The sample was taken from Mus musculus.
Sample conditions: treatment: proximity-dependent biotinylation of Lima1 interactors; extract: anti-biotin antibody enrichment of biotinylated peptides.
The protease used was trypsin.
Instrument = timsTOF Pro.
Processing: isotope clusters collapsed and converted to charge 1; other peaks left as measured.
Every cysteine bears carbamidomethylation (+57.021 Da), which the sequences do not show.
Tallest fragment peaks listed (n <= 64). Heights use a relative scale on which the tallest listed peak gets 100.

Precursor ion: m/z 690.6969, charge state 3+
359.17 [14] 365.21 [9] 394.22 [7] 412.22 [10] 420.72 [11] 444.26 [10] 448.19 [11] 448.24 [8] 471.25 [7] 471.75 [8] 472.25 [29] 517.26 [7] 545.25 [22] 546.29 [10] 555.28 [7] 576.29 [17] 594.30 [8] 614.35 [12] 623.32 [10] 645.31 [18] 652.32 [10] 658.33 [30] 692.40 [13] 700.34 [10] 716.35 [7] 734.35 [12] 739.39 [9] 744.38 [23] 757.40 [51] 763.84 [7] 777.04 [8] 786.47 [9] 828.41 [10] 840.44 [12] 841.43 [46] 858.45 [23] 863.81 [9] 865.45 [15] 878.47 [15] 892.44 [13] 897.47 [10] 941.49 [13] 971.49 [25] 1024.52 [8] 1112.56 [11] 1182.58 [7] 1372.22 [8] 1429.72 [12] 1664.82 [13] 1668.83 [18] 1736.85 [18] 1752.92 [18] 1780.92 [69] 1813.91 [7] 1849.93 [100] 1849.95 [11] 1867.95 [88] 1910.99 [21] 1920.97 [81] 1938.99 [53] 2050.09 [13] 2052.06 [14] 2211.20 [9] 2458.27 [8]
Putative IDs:
- IPNFWVTTFVNHPQVSAL [0.99]
PTMs: none | Calculated mass: 2069.0734 Da | Precursor mass error: -2.2 ppm | Intensity explained: 62% | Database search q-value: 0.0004 | Precursor neutral mass: 2069.069 Da | Residues whose order the peaks leave open: I1-F4, T8-V10, N11-H12, P13-Q14
Interpreted peaks:
359.17 [14][internal PNF] 365.21 [9][?] 394.22 [7][?] 412.22 [10][internal PQVS] 420.72 [11][?] 444.26 [10][a4] 448.19 [11][internal NFW] 448.24 [8][?] 471.25 [7][?] 471.75 [8][?] 472.25 [29][b4] 517.26 [7][?] 545.25 [22][internal PNFW] 546.29 [10][?] 555.28 [7][?] 576.29 [17][?] 594.30 [8][?] 614.35 [12][y6] 623.32 [10][?] 645.31 [18][?] 652.32 [10][?] 658.33 [30][b5] 692.40 [13][?] 700.34 [10][?] 716.35 [7][?] 734.35 [12][?] 739.39 [9][b6-H2O] 744.38 [23][?] 757.40 [51][b6] 763.84 [7][?] 777.04 [8][?] 786.47 [9][?] 828.41 [10][?] 840.44 [12][b7-H2O] 841.43 [46][b14(2+)] 858.45 [23][b7] 863.81 [9][?] 865.45 [15][y8] 878.47 [15][?] 892.44 [13][?] 897.47 [10][?] 941.49 [13][b8-H2O] 971.49 [25][?] 1024.52 [8][?] 1112.56 [11][?] 1182.58 [7][?] 1372.22 [8][?] 1429.72 [12][?] 1664.82 [13][b14-NH3] 1668.83 [18][?] 1736.85 [18][?] 1752.92 [18][a15] 1780.92 [69][b15] 1813.91 [7][?] 1849.93 [100][b16-H2O] 1849.95 [11][?] 1867.95 [88][b16] 1910.99 [21][a17] 1920.97 [81][b17-H2O] 1938.99 [53][b17] 2050.09 [13][?] 2052.06 [14][?] 2211.20 [9][?] 2458.27 [8][?]